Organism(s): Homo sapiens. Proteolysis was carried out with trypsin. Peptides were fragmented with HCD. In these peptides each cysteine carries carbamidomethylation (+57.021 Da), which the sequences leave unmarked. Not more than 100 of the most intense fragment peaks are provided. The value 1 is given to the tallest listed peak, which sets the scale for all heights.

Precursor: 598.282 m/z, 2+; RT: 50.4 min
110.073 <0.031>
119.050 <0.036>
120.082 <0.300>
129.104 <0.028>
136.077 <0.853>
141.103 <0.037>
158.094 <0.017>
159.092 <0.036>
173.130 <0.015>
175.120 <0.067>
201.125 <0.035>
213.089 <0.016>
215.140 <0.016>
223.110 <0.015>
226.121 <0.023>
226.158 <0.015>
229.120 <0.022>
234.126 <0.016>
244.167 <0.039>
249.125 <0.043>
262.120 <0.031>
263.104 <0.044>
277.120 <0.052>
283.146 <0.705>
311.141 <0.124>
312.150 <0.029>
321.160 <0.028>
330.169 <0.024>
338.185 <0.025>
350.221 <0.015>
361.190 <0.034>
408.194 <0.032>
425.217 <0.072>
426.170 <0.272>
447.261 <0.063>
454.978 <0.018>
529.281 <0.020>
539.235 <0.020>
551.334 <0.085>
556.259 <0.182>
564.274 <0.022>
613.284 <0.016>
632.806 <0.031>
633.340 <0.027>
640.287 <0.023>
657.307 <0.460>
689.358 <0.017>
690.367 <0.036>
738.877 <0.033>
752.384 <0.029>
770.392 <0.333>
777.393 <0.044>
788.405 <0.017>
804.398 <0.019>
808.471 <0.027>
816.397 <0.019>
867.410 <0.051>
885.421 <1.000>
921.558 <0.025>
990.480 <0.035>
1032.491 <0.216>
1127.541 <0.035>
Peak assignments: {"175.120": "y(1) +R", "338.185": "y(2) +Y", "425.217": "y(3) +S", "556.259": "y(4) +M", "657.307": "y(5) +T", "770.392": "y(6) +L", "885.421": "y(7) +N[+0.9840]", "1032.491": "y(8) +F", "311.141": "b(2) +YF", "426.170": "b(3) +N[+0.9840]", "158.094": "y(1)-NH3", "321.160": "y(2)-NH3", "408.194": "y(3)-NH3", "539.235": "y(4)-NH3", "640.287": "y(5)-NH3", "752.384": "y(6)-H2O", "867.410": "y(7)-H2O", "283.146": "a(2)", "201.125": "N[+0.9840]L-CO internal", "215.140": "LT internal", "229.120": "N[+0.9840]L internal", "263.104": "FN[+0.9840] internal", "330.169": "N[+0.9840]LT internal", "120.082": "imm F", "136.077": "imm Y"}
Possible sequences:
  YFN[+0.9840]LTMSYR: 99%
Mods: deamidation on N3; Formula: C55H78N12O16S; Bond coverage: 8 of 8